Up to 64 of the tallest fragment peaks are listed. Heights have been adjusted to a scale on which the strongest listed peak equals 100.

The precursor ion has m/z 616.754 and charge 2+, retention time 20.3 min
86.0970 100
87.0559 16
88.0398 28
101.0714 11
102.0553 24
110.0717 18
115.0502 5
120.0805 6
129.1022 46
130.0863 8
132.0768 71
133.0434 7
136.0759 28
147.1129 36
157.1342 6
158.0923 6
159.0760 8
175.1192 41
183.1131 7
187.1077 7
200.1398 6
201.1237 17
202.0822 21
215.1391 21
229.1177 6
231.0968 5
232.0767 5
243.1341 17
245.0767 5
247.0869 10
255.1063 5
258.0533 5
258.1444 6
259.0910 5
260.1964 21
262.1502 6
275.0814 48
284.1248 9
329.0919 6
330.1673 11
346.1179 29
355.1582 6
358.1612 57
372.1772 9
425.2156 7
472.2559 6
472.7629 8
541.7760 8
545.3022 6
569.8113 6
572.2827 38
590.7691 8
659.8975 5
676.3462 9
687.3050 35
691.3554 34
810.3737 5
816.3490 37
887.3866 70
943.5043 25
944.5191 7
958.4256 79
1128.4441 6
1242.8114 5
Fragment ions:
175.12	y1 +R
262.15	y2 +S
425.22	y3 +Y
572.28	y4 +F
687.31	y5 +D
816.35	y6 +E
887.39	y7 +A
958.43	y8 +A
275.08	b2 +NC[Carbamidomethyl]
346.12	b3 +A
158.09	y1-17
258.05	b2-17
329.09	b3-17
87.06	a1
247.09	a2
88.04	immonium D
102.06	immonium E
120.08	immonium F
133.04	immonium C(cam)
136.08	immonium Y
Leading candidate: NC[Carbamidomethyl]AAEDFYSR
Reliability: confident
Elemental formula: C51H73N15O19S | Monoisotopic mass: 1231.4928 Da | Bond coverage: 8 of 9 | Organism: Homo sapiens | Precursor neutral mass: 1231.493 Da

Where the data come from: Origin (species): Homo sapiens. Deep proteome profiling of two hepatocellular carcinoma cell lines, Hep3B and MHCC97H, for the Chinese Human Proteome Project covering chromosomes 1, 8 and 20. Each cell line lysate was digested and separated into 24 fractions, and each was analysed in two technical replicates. Sample details: run type: fraction series; strain: Hep3B; material: cells; health: hepatocellular carcinoma; method: Q Exactive, data-dependent LC-MS/MS; fraction: fraction 18. Fragmented by HCD.